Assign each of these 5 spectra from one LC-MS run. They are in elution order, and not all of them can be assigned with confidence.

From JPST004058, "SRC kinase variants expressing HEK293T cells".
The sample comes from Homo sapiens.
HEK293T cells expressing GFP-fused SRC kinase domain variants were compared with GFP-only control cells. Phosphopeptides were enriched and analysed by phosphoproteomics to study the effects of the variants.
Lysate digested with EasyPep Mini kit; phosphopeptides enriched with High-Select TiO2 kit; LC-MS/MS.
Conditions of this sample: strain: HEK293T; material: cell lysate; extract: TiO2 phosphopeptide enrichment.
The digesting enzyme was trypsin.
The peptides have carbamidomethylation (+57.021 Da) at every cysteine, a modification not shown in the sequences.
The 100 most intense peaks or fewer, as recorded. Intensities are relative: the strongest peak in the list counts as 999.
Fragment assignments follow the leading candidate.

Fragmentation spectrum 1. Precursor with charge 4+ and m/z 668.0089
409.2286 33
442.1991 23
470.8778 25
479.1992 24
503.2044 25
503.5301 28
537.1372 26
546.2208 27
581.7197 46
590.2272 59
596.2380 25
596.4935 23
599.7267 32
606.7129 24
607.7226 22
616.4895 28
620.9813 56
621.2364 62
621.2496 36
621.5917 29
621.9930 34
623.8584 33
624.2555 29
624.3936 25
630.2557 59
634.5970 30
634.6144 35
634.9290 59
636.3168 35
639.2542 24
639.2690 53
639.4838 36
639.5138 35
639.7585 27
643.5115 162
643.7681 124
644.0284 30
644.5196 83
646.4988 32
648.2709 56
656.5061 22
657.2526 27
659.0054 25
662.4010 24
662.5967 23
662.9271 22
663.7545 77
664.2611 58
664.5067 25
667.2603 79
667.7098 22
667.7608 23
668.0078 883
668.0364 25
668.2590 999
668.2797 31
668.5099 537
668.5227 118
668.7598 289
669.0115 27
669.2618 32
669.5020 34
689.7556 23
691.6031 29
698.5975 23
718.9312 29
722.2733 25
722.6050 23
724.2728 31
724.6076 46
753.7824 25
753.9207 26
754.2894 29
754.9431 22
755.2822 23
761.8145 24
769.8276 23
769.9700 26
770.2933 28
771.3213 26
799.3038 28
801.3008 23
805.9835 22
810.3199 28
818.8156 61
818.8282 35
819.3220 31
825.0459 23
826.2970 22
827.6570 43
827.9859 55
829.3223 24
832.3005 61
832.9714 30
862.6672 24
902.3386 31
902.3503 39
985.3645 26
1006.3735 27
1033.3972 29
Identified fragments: 409.2286 y3, 754.2894 y11^2, 503.2044 y11^3, 818.8156 y12^2, 546.2208 y12^3, 1006.3735 y15^2, 827.6570 y20^3, 902.3503 b9, 1033.3972 b10, 581.7197 b11^2, 698.5975 b18^3, 832.3005 b21^3, 769.8276 y12-H3PO4^2, 810.3199 y12-NH3^2, 643.5115 precursor-H3PO4^4, 663.7545 precursor-NH3^4, 668.0078 precursor^4, 643.7681 precursor-H3PO4^4+i, 668.2590 precursor^4+i, 668.5099 precursor^4+2i, 668.7598 precursor^4+3i, 819.3220 y12^2+i, 827.9859 y20^3+i
Possible identities:
- STSSHGTDEMESSSY(+79.97)RDRS(+79.97)PHR: long shot, 25%
- STSSHGTDEMESSS(+79.97)YRDRS(+79.97)PHR: long shot, 10%
- STSSHGTDEMESS(+79.97)SYRDRS(+79.97)PHR: long shot, 10%
- STSSHGTDEMESSS(+79.97)Y(+79.97)RDRSPHR: long shot, 10%
- another sequence or form: toss-up, 45%
Neutral mass: 2668.006 Da

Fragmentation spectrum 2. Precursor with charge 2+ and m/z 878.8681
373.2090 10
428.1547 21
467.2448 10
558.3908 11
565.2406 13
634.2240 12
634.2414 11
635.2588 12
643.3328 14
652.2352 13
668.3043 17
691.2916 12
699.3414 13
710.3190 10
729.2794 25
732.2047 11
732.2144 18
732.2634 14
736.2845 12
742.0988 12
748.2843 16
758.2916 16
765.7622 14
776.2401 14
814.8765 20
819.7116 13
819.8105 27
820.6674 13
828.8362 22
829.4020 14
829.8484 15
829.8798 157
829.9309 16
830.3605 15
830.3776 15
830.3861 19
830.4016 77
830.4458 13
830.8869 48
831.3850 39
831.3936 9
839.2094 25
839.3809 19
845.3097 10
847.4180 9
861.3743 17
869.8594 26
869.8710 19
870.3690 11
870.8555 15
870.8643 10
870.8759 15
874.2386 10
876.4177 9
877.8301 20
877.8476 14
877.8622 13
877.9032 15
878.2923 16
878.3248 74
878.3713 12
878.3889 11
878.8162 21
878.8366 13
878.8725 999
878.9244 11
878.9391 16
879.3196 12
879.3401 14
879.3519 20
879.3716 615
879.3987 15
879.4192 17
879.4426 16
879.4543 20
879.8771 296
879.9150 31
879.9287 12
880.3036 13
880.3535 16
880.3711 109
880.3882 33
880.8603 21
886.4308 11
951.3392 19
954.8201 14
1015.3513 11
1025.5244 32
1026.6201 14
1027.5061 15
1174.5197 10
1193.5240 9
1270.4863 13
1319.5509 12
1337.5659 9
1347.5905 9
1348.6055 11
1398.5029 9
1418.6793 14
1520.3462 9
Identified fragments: 643.3328 y7, 829.4020 y9, 1025.5244 y11, 732.2144 b6, 1174.5197 y12-H2O, 467.2448 b5-H3PO4, 634.2414 b6-H3PO4, 830.3605 b8-H3PO4, 1398.5029 b14-H2O, 748.2843 b15-H2O^2, 829.8798 precursor-H3PO4^2, 869.8594 precursor-H2O^2, 830.3776 precursor-H3PO4^2+i
Possible identities:
- S(+79.97)RSPGS(+79.97)PVGEGTGSPPK: toss-up, 50%
- S(+79.97)RS(+79.97)PGSPVGEGTGSPPK: long shot, 20%
- SRS(+79.97)PGS(+79.97)PVGEGTGSPPK: long shot, 15%
Protein: Alpha-adducin (ADD1, P35611); Neutral mass: 1755.722 Da

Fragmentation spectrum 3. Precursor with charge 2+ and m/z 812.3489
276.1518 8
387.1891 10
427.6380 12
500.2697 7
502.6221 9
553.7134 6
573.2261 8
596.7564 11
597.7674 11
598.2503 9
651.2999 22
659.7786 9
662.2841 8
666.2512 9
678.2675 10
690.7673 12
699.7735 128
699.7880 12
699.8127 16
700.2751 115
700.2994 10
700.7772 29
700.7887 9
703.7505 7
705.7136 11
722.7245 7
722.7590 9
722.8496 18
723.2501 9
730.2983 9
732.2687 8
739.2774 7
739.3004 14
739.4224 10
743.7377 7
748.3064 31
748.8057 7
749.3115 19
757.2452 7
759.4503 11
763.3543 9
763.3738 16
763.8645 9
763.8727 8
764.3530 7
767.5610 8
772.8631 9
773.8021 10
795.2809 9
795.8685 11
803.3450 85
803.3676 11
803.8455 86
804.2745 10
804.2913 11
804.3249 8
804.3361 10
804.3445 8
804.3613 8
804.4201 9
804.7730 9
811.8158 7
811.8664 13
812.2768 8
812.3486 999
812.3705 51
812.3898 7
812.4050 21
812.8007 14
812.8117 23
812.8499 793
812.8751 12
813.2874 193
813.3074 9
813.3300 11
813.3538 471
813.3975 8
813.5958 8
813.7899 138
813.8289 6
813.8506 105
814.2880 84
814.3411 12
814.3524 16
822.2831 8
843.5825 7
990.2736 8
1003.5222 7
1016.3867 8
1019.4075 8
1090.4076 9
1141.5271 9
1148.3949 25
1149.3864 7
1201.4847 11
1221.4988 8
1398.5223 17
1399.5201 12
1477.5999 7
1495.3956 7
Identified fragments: 276.1518 y2, 1148.3949 y8, 1398.5223 y10, 699.7735 y10^2, 748.3064 y11^2, 553.7134 b8^2, 1477.5999 b11, 739.3004 b11^2, 387.1891 y3-H2O, 500.2697 y4-H2O, 690.7673 y10-H2O^2, 1201.4847 b9-H2O, 666.2512 b10-NH3^2, 730.2983 b11-H2O^2, 763.3543 precursor-H3PO4^2, 803.3450 precursor-H2O^2, 812.3486 precursor^2, 700.2751 y10^2+i, 700.7772 y10^2+2i, 748.8057 y11^2+i, 803.8455 precursor-H2O^2+i, 1399.5201 y10+i
Possible identities:
- KPHIY(+79.97)Y(+79.97)GSLEEK: very likely, 95%
Elemental formula: C68H104N16O26P2; Backbone bonds with an ion: 6 of 11; Protein: U4/U6 small nuclear ribonucleoprotein Prp4 (PRPF4, O43172); Neutral mass: 1622.683 Da

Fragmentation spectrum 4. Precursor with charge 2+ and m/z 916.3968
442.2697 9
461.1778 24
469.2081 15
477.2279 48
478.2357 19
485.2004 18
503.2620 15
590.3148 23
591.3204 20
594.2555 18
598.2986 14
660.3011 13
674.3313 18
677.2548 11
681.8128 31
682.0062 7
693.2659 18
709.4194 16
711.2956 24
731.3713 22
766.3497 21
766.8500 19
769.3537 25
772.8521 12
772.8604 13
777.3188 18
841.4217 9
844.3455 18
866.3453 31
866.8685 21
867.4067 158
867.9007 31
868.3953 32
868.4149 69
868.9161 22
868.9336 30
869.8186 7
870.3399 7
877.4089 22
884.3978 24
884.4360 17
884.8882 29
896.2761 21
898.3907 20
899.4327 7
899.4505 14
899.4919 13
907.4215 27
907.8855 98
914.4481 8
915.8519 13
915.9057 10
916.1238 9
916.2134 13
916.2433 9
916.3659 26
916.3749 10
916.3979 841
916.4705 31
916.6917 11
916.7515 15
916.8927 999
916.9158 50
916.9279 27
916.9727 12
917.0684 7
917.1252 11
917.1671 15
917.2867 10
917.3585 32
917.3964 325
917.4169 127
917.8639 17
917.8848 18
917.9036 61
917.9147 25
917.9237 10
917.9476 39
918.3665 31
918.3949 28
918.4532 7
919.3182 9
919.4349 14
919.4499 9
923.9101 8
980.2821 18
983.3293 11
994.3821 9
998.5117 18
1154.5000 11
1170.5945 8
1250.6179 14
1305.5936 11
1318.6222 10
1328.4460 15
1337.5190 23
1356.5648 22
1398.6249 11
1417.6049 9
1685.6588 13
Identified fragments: 477.2279 y4, 590.3148 y5, 503.2620 y9^2, 772.8521 y13^2, 1685.6588 b15, 1318.6222 y12-H3PO4, 485.2004 b5-H3PO4, 896.2761 b8-H2O, 983.3293 b9-H2O, 1337.5190 b12-H2O, 867.4067 precursor-H3PO4^2, 907.8855 precursor-NH3^2, 660.3011 PM(+15.99)SSLQ internal, 478.2357 y4+i, 867.9007 precursor-H3PO4^2+i, 868.3953 precursor-H3PO4^2+2i
Possible identities:
- DGDKS(+79.97)PM(+15.99)SSLQISNEK: very likely, 90%
- DGDKSPM(+15.99)SS(+79.97)LQISNEK: long shot, 5%
Elemental formula: C70H119N20O33PS; Backbone bonds with an ion: 5 of 15; Protein: Death domain-associated protein 6 (DAXX, Q9UER7); Neutral mass: 1830.779 Da

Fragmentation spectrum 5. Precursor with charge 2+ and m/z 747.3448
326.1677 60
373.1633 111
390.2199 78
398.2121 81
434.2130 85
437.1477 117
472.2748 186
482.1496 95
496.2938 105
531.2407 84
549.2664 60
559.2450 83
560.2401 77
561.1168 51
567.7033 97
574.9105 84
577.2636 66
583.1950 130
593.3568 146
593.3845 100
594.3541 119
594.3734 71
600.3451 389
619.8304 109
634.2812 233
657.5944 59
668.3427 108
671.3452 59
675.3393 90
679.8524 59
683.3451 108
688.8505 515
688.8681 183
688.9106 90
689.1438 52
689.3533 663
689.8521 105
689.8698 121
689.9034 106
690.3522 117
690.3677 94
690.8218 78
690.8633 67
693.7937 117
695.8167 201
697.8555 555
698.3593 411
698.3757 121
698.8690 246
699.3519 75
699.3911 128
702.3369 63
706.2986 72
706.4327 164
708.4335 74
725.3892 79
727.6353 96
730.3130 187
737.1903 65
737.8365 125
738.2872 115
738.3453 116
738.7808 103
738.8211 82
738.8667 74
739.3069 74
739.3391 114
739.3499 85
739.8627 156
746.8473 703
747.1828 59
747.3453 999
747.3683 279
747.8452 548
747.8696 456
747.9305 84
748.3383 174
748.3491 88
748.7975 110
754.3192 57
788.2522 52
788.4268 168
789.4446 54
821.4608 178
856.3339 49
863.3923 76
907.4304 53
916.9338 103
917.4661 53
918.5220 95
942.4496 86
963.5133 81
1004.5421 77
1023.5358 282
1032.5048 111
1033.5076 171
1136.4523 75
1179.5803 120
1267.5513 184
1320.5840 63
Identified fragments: 496.2938 y4, 593.3568 y5, 706.4327 y6, 821.4608 y7, 1023.5358 y9, 788.2522 b6, 738.8211 precursor-NH3^2, 747.3453 precursor^2, 747.8452 precursor^2+i
Possible identities:
- NLY(+79.97)SDDIPHALR: very likely, 90%
Elemental formula: C62H97N18O23P; Backbone bonds with an ion: 5 of 11; Protein: Eukaryotic translation initiation factor 3 subunit E (EIF3E, P60228); Neutral mass: 1492.675 Da